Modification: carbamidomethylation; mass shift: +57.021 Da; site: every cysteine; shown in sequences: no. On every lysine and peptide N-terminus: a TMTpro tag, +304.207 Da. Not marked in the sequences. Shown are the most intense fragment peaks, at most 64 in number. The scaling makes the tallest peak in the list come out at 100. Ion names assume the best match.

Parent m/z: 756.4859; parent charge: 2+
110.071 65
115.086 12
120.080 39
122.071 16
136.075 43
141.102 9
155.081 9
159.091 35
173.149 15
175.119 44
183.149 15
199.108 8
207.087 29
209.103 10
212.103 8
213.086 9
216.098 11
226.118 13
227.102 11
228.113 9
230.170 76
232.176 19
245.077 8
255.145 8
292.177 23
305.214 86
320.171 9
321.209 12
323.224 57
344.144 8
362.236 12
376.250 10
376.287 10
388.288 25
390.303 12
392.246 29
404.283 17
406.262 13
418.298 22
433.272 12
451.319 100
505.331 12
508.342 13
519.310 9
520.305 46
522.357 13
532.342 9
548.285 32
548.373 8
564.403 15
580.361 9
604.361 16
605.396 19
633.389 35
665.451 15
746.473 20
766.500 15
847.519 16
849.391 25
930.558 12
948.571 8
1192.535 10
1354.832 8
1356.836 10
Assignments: 451.32 -> y1 +K, 564.40 -> y2 +L, 665.45 -> y3 +T, 766.50 -> y4 +T, 392.25 -> b1 +S, 520.31 -> b2 +Q, 633.39 -> b3 +I, 746.47 -> b4 +L, 847.52 -> b5 +T, 948.57 -> b6 +T, 930.56 -> b6-H2O, 605.40 -> a3, 305.21 -> tag ion
Suggested sequence: SQILTTLK
Est. probability: 99%
Elemental formula: C56[13C]14H124N12[15N]4O19
Calculated monoisotopic mass: 1510.9580 Da
Precursor mass error: -0.5 ppm
Matched intensity: 31%
Cleavages seen: 7 of 7
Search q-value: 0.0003
Protein: DNA fragmentation factor subunit alpha (Dffa, O54786)
Protein positions: 239-246
Organism: Mus musculus
Observed mass: 1510.957 Da
Order not fixed by the main ion series: none

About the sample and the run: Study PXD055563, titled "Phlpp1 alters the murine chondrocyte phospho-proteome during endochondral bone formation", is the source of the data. The biological source of the sample is Mus musculus. Experimental condition: material: chondrocytes; extract: total protein (unenriched); fraction: 06. The proteins underwent trypsin digestion. Spectra were acquired on Orbitrap Fusion Lumos.